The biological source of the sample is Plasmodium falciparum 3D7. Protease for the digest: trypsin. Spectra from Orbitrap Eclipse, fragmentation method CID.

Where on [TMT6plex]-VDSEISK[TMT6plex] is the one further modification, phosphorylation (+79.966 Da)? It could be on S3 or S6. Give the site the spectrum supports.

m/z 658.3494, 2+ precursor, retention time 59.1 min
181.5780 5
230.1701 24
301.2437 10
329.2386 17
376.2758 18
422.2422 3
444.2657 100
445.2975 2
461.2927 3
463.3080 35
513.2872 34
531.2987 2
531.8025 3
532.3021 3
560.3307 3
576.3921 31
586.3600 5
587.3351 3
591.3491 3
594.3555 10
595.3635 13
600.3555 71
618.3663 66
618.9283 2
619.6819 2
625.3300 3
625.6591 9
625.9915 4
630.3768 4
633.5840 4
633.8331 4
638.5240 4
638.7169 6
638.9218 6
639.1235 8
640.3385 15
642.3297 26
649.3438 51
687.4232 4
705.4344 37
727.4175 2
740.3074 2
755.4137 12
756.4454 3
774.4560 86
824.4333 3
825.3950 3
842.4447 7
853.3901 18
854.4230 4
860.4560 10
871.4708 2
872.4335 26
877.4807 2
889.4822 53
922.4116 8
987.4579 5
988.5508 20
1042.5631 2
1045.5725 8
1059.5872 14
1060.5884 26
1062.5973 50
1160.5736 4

A fit to y2 at 463.3080, y3 at 576.3921 and y4 at 705.4344 is obtained with S3 and not with S6. Modified at S3: [TMT6plex]-VDS[Phospho]EISK[TMT6plex].

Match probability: 0.99
Marked peaks:
444.2657 → b2
774.4560 → y5-H3PO4
889.4822 → y6-H3PO4
649.3438 → precursor-H2O^2
705.4344 → y4
463.3080 → y2
513.2872 → b3-H3PO4
576.3921 → y3
872.4335 → y5
642.3297 → b4-H3PO4
230.1701 → whole tag
376.2758 → y1
853.3901 → b5
329.2386 → b1
755.4137 → b5-H3PO4
301.2437 → a1
922.4116 → b6-H2O
842.4447 → b6-H3PO4
987.4579 → y6
687.4232 → y4-H2O
854.4230 → y5-H2O
825.3950 → a5
445.2975 → y2-H2O
740.3074 → b4